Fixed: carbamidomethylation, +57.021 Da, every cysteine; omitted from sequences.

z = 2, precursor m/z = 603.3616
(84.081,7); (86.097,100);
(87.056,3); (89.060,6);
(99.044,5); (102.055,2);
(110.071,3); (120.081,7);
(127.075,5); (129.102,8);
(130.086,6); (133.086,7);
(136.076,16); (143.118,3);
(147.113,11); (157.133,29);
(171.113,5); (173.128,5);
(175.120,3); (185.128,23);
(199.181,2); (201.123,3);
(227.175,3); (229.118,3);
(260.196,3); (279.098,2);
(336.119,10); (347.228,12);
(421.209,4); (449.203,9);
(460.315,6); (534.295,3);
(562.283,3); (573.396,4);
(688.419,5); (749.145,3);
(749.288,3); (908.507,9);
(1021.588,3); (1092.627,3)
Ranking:
- IALGYDLISLK, probability 0.99
Mods: none
Chemical formula: C57H96N12O16
Error: +1.6 ppm
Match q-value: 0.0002
From protein: carbamoyl-phosphate synthase (ammonia) (PF3D7_1308200, Q8IEN3)
Species: Plasmodium falciparum
Explained peaks:
86.097 → imm(L/I)
157.133 → a2+
185.128 → b2+
136.076 → imm(Y)
347.228 → y3+
147.113 → y1+
336.119 → int GYD
449.203 → int LGYD
908.507 → y8+
129.102 → y1-H2O+
84.081 → imm(K-NH3)
130.086 → y1-NH3+
460.315 → y4+
171.113 → int LG
688.419 → y6+
173.128 → int IS-CO
573.396 → y5+
143.118 → int LG-CO
1021.588 → y9+
201.123 → int IS
260.196 → y2+
229.118 → int DL
227.175 → int LI
1092.627 → y10+
279.098 → int YD
199.181 → int LI-CO

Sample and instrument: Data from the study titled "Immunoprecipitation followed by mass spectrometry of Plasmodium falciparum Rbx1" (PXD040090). The sample derives from Plasmodium falciparum 3D7. Experimental condition: genotype: episomal PfRbx1-myc expression; treatment: Myc-Trap immunoprecipitation; extract: anti-Myc immunoprecipitate eluate. Proteolysis: trypsin. Mass spectrometer: Q Exactive HF. Fragmentation method: HCD.